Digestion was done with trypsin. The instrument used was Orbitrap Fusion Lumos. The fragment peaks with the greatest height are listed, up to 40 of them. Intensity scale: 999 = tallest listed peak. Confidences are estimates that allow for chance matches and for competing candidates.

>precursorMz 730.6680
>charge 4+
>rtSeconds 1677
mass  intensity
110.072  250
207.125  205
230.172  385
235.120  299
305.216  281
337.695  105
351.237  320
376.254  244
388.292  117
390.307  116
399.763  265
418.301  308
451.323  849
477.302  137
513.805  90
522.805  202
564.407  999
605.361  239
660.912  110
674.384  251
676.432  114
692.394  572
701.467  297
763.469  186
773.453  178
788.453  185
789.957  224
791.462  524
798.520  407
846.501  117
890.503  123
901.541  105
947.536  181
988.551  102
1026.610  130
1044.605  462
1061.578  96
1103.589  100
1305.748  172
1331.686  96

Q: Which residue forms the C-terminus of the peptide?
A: Lysine [K].

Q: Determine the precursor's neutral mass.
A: Applying (m/z − 1.00728) × 4 yields 2918.643 Da.

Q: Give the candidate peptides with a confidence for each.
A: (tmtpro)-ATQSVPK(tmtpro)EEISDNNPHLK(tmtpro)
ID confidence: almost certain, 99%

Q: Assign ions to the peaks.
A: {"Imm-H": 110.072, "int PH-CO": 207.125, "int PH": 235.120, "cleaved tag": 305.216, "y3++": 351.237, "b1": 376.254, "y4++": 399.763, "y1": 451.323, "b2": 477.302, "y6++": 513.805, "y2": 564.407, "b3": 605.361, "b7++": 660.912, "b4-H2O": 674.384, "b4": 692.394, "y3": 701.467, "a5": 763.469, "b5-H2O": 773.453, "int PK(tmtpro)EE": 788.453, "b9++": 789.957, "b5": 791.462, "y4": 798.520, "b10++": 846.501, "int PK(tmtpro)EEI": 901.541, "b12++": 947.536, "y6": 1026.610, "b14++": 1061.578}

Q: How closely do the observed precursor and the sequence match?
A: The deviation from the calculated m/z of 730.6644 is +5.0 ppm.

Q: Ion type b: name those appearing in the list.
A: b1, b2, b3, b4, b5, b7, b9, b10, b12 and b14.

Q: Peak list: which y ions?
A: y1, y2, y3, y4 and y6.

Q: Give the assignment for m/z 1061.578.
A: It is b14++ at m/z 1061.578: the first 14 residues (ATQSVPKEEISDNN), charge 2+.